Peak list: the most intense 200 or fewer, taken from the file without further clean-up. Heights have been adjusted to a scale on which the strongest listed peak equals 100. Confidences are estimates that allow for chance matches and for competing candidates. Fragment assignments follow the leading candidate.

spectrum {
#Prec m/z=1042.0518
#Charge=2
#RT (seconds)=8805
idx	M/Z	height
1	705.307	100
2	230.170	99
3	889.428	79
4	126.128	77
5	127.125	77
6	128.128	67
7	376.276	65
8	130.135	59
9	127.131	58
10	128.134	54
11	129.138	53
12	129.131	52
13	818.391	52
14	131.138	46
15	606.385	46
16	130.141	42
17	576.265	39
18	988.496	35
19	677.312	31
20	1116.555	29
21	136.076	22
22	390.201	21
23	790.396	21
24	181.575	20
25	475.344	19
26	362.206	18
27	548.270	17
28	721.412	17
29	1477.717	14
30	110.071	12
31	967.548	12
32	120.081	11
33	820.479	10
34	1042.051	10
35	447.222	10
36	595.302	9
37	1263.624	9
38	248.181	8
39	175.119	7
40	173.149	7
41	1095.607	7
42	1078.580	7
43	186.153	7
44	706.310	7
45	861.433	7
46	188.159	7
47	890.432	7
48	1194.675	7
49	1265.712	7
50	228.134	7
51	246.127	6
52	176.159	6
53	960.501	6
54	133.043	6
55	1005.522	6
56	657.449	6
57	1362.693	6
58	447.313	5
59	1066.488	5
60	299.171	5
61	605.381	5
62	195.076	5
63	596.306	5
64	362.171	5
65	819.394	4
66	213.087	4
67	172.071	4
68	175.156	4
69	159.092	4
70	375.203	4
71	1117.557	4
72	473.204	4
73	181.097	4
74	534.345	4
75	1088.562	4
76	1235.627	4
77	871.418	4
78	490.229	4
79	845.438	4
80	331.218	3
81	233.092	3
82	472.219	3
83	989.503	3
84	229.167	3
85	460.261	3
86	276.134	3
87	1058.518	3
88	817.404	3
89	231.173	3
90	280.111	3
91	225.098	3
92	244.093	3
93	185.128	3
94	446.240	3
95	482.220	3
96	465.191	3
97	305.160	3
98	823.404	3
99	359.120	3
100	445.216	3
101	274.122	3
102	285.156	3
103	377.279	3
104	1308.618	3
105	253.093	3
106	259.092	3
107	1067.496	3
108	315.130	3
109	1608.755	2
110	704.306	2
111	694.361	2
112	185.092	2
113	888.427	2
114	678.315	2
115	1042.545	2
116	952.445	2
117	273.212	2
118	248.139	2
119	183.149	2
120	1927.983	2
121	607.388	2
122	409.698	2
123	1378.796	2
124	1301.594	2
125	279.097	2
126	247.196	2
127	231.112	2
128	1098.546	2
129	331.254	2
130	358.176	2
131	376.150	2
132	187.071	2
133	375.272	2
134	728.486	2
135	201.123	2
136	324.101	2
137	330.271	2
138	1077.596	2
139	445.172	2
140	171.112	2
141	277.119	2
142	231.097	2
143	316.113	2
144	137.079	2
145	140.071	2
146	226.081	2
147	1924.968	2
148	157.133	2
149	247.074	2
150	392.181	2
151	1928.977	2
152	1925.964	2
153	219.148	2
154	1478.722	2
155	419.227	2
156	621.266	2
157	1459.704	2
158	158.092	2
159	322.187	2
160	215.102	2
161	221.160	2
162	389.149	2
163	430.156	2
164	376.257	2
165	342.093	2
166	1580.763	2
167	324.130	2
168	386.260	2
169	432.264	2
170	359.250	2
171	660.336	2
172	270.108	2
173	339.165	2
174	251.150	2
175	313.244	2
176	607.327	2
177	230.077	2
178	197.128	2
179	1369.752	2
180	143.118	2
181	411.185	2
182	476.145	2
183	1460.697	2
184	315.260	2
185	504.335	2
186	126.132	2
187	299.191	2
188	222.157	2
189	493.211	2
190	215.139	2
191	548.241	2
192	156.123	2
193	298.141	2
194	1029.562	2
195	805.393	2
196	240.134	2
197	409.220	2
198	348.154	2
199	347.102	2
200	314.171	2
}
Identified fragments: 120.08 [immonium F] | 126.13 [reporter] | 126.13 [reporter] | 127.13 [reporter] | 127.13 [reporter] | 128.13 [reporter] | 128.13 [reporter] | 129.13 [reporter] | 129.14 [reporter] | 130.14 [reporter] | 130.14 [reporter] | 131.14 [reporter] | 133.04 [immonium C(cam)] | 143.12 [AV-CO internal] | 157.13 [IA-CO internal] | 171.11 [AV internal] | 185.13 [IA internal] | 187.07 [GE internal] | 215.10 [VD internal] | 228.13 [VQ internal] | 230.17 [whole tag] | 231.10 [EE-CO internal] | 231.17 [whole tag isotope] | 247.07 [DM internal] | 248.14 [QF-CO internal] | 259.09 [EE internal] | 276.13 [QF internal] | 299.17 [AVQ internal] | 314.17 [EIA internal] | 316.11 [GEE internal] | 359.25 [y1-NH3] | 362.17 [FVD internal] | 362.21 [a1] | 375.20 [VQF internal] | 376.28 [y1] | 377.28 [y1 isotope] | 390.20 [b1] | 419.23 [a2] | 446.24 [AVQF internal] | 447.22 [b2] | 475.34 [y2] | 490.23 [QFVD internal] | 493.21 [FVDM internal] | 548.27 [a3] | 576.27 [b3] | 606.39 [y3] | 607.39 [y3 isotope] | 677.31 [a4] | 678.32 [a4 isotope] | 705.31 [b4] | 706.31 [b4 isotope] | 721.41 [y4] | 790.40 [a5] | 818.39 [b5] | 819.39 [b5 isotope] | 820.48 [y5] | 861.43 [a6] | 871.42 [b6-H2O] | 889.43 [b6] | 890.43 [b6 isotope] | 960.50 [a7] | 967.55 [y6] | 988.50 [b7] | 989.50 [b7 isotope] | 1042.05 [p++] | 1042.55 [p++ isotope] | 1077.60 [y7-H2O] | 1078.58 [y7-NH3] | 1088.56 [a8] | 1095.61 [y7] | 1098.55 [b8-H2O] | 1116.56 [b8] | 1117.56 [b8 isotope] | 1194.68 [y8] | 1235.63 [a9] | 1263.62 [b9] | 1265.71 [y9] | 1362.69 [b10] | 1378.80 [y10] | 1459.70 [b11-H2O] | 1460.70 [b11-H2O isotope] | 1477.72 [b11] | 1478.72 [b11 isotope] | 1580.76 [a12] | 1608.76 [b12]
Sequence: [TMT6plex]-C[Carbamidomethyl]GEEIAVQFVDMVK[TMT6plex]
ID confidence: 0.99
Modifications: a TMT 6/10/11-plex tag on the N-terminus, carbamidomethylation on C1 and a TMT 6/10/11-plex tag on K14
Theoretical neutral mass: 2082.0895 Da
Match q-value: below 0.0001
Source protein: D-3-phosphoglycerate dehydrogenase (Phgdh, Q61753)
Residues: 295-308
Observed mass: 2082.089 Da
Order not fixed by the main ion series: none

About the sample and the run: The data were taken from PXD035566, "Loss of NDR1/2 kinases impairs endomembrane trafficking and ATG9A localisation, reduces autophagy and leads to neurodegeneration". Material from Mus musculus was analysed. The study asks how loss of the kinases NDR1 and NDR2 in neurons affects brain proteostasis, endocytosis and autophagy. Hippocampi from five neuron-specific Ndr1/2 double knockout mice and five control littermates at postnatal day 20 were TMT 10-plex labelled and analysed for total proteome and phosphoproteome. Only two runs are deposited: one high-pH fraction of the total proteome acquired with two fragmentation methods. The protease here was trypsin. Tandem mass spectra were obtained on Orbitrap Eclipse by means of HCD fragmentation.